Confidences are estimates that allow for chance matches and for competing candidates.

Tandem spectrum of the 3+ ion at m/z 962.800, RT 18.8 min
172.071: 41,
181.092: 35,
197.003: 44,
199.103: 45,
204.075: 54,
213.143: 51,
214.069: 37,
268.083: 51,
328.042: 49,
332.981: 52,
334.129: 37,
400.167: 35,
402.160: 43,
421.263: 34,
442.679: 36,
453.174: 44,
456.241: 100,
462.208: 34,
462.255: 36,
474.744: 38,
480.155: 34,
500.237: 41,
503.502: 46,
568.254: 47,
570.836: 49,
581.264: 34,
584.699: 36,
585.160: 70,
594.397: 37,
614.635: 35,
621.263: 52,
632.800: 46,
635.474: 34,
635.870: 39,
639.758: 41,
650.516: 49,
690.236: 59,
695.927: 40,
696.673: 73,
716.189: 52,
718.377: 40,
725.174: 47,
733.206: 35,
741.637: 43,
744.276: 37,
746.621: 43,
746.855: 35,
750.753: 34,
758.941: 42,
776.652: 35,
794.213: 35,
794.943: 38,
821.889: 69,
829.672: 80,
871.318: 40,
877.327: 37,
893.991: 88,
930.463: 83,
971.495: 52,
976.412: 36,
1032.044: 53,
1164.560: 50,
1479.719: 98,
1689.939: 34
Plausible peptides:
* GNVEVSVM(ox)NPGPPIPTPLFVTMHPPSR [50%]
* GNVEVSVMNP(ox)GPPIPTPLFVTMHPPSR [5%]
* something unlisted [45%]
Precursor neutral mass: 2885.378 Da
Ion assignments (first sequence): 172.071 b2, 400.167 b4, 456.241 y4, 568.254 b6-H2O, 632.800 y11-NH3 2+, 893.991 y16 2+, 1479.719 y13, 1689.939 y15

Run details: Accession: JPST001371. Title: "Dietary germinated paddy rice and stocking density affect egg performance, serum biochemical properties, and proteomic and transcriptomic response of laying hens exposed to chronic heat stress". The sample was obtained from Gallus gallus. Sample conditions: strain: Hy-line Brown; material: serum; heat stress: chronic cyclic 27-35 °C; method: nanoLC-MS/MS Q-TOF positive mode. Proteolytic enzyme: trypsin.